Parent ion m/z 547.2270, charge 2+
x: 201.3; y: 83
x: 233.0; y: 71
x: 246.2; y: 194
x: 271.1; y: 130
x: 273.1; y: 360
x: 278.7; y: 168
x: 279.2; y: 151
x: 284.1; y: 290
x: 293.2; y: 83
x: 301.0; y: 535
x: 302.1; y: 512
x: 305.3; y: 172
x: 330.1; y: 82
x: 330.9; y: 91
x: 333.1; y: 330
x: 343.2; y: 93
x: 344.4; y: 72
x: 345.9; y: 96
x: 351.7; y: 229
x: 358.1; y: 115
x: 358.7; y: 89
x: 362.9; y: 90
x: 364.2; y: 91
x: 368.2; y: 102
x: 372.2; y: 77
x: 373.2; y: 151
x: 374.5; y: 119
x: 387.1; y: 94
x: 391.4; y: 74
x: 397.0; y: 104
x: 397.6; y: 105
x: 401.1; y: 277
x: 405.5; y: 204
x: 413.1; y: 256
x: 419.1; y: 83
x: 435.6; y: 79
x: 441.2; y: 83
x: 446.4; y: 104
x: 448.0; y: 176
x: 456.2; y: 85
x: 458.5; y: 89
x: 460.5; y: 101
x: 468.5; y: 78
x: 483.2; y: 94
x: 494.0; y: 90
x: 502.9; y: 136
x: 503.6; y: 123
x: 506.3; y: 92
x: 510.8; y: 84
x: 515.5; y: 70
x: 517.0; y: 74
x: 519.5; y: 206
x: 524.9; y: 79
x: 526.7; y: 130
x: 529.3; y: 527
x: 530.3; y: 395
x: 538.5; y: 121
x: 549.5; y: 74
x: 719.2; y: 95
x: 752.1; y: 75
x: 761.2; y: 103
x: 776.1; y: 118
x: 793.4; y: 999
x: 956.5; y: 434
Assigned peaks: 273.1: a2+; 301.0: b2+; 333.1: y3+; 538.5: parent-H2O++; 761.2: b6+; 793.4: y7+; 956.5: y8+
Top hit: HYC[Carbamidomethyl]NADTGR (99%)
PTMs: carbamidomethylation on C3
Elemental formula: C43H64N16O16S
Error: -1.1 ppm
Intensity explained: 27%
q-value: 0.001
Source protein: Kinetochore-associated protein 1 (Kntc1, Q8C3Y4)
Location: 1093-1101
Precursor neutral mass: 1092.439 Da

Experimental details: Species: Mus musculus. Experimental condition: material: oncogene-expressing (E1A, HRas G12V) mouse embryonic fibroblasts; genotype: Rnf144b knockdown (shRNA); medium: DMEM with 10% FBS. Digest: trypsin. Fragment spectra were generated by HCD and measured on Orbitrap Eclipse. Fragments were measured at unit resolution, so match them within 0.5 m/z.